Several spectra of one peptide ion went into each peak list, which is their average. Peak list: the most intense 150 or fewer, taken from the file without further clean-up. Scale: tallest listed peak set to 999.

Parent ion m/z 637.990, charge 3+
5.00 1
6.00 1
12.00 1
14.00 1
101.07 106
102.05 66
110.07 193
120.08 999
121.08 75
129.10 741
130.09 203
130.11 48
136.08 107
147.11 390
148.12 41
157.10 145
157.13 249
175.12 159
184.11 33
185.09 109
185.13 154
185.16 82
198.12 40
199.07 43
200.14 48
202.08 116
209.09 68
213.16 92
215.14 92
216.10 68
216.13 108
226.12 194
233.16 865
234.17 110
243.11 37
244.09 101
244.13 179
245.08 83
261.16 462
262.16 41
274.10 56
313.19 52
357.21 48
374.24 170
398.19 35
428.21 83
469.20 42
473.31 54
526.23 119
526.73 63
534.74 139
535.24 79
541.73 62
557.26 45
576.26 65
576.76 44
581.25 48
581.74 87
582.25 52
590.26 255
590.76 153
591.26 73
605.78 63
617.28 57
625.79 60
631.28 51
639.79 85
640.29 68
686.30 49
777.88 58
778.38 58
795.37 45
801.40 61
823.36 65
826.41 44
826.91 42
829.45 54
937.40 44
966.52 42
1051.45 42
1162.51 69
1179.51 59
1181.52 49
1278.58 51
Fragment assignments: {"147.11": "y1 +K", "374.24": "y3 +LN", "473.31": "y4 +V", "829.45": "y7 +NNQ", "966.52": "y8 +H", "777.88": "y13^2+", "261.16": "b2 +FI", "826.41": "b14^2+", "129.10": "y1-H2O", "130.09": "y1-NH3", "244.13": "y2-NH3", "357.21": "y3-NH3", "233.16": "a2", "157.10": "int. PS-CO", "185.09": "int. PS", "185.16": "int. VL-CO", "198.12": "int. SK-H2O", "213.16": "int. VL", "216.13": "int. SK", "243.11": "int. NQ", "245.08": "int. DE", "313.19": "int. PSK", "428.21": "int. PSKD", "557.26": "int. PSKDE", "686.30": "int. PSKDEE", "101.07": "Imm-Q", "102.05": "Imm-E", "110.07": "Imm-H", "120.08": "Imm-F", "121.08": "Imm-F isotope", "130.11": "y1-H2O isotope", "148.12": "y1 isotope", "234.17": "a2 isotope", "262.16": "b2 isotope", "778.38": "y13^2+ isotope", "826.91": "b14^2+ isotope"}
Proposed peptide: FIPSKDEEHNNQVLNK 99%
Chemical formula: C83H130N24O28
Calculated mass: 1910.9486 Da
Intensity explained: 62%
Cleavages seen: 8 of 15
Protein: Malate synthase A (aceB, P08997)
Location: 333-348
Species: Escherichia coli
Residues whose order the peaks leave open: F1-I2, S4-E8, N10-Q12

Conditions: The biological source of the sample is Escherichia coli. Dissociation method: HCD.